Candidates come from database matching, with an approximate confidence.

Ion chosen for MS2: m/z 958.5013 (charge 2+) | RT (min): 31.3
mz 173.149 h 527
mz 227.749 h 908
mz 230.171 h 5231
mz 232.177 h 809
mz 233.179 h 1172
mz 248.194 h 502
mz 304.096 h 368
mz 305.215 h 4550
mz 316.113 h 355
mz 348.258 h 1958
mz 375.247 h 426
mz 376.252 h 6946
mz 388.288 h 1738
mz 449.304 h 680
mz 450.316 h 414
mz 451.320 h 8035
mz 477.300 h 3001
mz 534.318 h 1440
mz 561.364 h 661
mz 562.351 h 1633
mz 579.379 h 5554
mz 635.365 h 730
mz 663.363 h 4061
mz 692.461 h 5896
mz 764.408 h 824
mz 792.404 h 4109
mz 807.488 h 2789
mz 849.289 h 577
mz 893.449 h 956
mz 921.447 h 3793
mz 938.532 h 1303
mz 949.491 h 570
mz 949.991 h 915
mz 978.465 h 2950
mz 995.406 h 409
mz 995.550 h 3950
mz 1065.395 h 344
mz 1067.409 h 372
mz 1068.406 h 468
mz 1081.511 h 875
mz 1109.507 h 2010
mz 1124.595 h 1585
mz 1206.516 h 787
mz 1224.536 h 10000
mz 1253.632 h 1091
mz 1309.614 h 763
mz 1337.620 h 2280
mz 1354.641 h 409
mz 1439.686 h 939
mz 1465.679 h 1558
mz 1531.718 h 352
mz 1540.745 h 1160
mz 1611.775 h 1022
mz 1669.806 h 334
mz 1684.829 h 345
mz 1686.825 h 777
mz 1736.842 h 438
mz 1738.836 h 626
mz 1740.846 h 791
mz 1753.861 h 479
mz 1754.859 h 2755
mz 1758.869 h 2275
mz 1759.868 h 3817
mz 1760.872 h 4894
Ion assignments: 304.096: GMD internal, 305.215: cleaved tag, 316.113: GEE internal, 348.258: a1, 376.252: b1, 449.304: a2, 451.320: y1, 477.300: b2, 534.318: b3, 561.364: y2-H2O, 562.351: y2-NH3, 579.379: y2, 635.365: a4, 663.363: b4, 692.461: y3, 764.408: a5, 792.404: b5, 807.488: y4, 893.449: a6, 921.447: b6, 938.532: y5, 949.491: precursor-H2O²⁺, 949.991: precursor-NH3²⁺, 978.465: b7, 995.550: y6, 1081.511: a8, 1109.507: b8, 1124.595: y7, 1206.516: b9-H2O, 1224.536: b9, 1253.632: y8, 1337.620: b10, 1439.686: y10, 1465.679: b11, 1540.745: y11
Likeliest peptide: [TMTpro]-ATGEEEGMDIQK[TMTpro]
Assignment confidence: near certain, 99%
Mods: a TMTpro tag on the N-terminus and a TMTpro tag on K12
Bond coverage: 11 of 11
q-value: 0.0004
Source protein: Protein LTV1 homolog (LTV1, Q96GA3)
Observed mass: 1914.988 Da

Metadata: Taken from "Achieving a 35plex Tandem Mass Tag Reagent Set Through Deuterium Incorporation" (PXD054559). The material is from Homo sapiens. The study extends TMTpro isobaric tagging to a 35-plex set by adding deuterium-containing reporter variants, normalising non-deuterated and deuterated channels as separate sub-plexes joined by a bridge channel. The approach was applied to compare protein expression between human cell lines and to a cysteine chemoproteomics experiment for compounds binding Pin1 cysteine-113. Digestion protease: trypsin. How were the ions fragmented? By HCD.